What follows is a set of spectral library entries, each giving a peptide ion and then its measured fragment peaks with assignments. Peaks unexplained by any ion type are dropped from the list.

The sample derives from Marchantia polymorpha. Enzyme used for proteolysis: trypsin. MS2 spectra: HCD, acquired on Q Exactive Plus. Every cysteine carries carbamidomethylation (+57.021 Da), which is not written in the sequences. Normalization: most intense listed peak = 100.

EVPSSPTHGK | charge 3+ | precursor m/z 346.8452
102.055 | 17 a(1)
110.071 | 28 Imm-H
129.102 | 34 y(1)-H2O
130.086 | 11 y(1)-NH3
147.113 | 26 y(1)
186.123 | 3 y(2)-H2O
187.107 | 3 y(2)-NH3
201.123 | 100 a(2)
204.134 | 14 y(2)
211.107 | 13 b(2)-H2O
229.117 | 10 b(2)
254.113 | 12 internal-PSS-H2O
270.150 | 16 y(5)++
270.808 | 52 y(8)+++
272.123 | 7 internal-PSS
304.661 | 11 y(6)-H2O++
313.665 | 7 y(6)++
323.184 | 4 y(3)-H2O
336.165 | 3 internal-PTH
341.192 | 23 y(3)
357.181 | 4 y(7)++
405.708 | 26 y(8)++
442.238 | 6 y(4)
539.292 | 32 y(5)
626.324 | 24 y(6)
695.343 | 6 y(7)-H2O
713.356 | 41 y(7)
Match confidence: 99%

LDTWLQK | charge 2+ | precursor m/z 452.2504
101.071 | 12 Imm-Q
129.102 | 28 y(1)-H2O
130.086 | 20 y(1)-NH3
147.112 | 33 y(1)
159.091 | 31 Imm-W
201.123 | 85 a(2)
217.081 | 4 internal-DT
229.118 | 65 b(2)
242.150 | 23 internal-LQ
257.160 | 26 y(2)-H2O
258.144 | 44 y(2)-NH3
260.139 | 15 internal-TW-CO
275.170 | 53 y(2)
288.133 | 44 internal-TW
330.167 | 6 b(3)
385.148 | 30 internal-DTW-H2O
386.703 | 10 y(6)-H2O++
388.255 | 60 y(3)
401.216 | 12 internal-TWL
403.161 | 28 internal-DTW
428.231 | 6 internal-WLQ
443.241 | 8 parent-H2O++
488.248 | 5 a(4)
498.229 | 11 b(4)-H2O
516.243 | 16 b(4)
557.308 | 6 y(4)-NH3
574.337 | 35 y(4)
675.380 | 94 y(5)
772.399 | 51 y(6)-H2O
773.382 | 15 y(6)-NH3
790.407 | 100 y(6)
Match confidence: 99%